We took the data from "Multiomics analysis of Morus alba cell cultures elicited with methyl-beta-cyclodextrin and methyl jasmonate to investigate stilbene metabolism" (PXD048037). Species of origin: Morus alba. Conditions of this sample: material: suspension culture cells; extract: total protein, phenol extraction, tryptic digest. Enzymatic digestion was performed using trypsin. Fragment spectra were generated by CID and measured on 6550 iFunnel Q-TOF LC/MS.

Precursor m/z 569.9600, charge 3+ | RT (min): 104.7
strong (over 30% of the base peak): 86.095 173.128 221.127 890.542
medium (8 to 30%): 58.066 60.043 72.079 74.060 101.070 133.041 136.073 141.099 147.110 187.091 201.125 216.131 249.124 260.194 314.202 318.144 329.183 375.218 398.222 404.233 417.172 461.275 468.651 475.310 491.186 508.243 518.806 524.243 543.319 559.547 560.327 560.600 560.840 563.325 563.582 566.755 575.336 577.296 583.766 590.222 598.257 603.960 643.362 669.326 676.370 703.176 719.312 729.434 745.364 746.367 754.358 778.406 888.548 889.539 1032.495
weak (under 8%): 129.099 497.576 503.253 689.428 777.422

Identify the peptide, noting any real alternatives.
1) SLLDLTC[Carbamidomethyl]QTVADMIK: very strong

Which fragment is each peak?
60.043: a1
72.079: V immonium
74.060: y1++
86.095: L/I immonium
101.070: Q immonium
133.041: C(cam) immonium
147.110: y1
173.128: a2
201.125: b2
260.194: y2
314.202: b3
491.186: int(TC[Carbamidomethyl]QT)
503.253: y13+++
524.243: y9-H2O++
577.296: y5
583.766: y10++
643.362: b6
676.370: y6
745.364: y13-H2O++
754.358: y13++
777.422: y7
1032.495: b9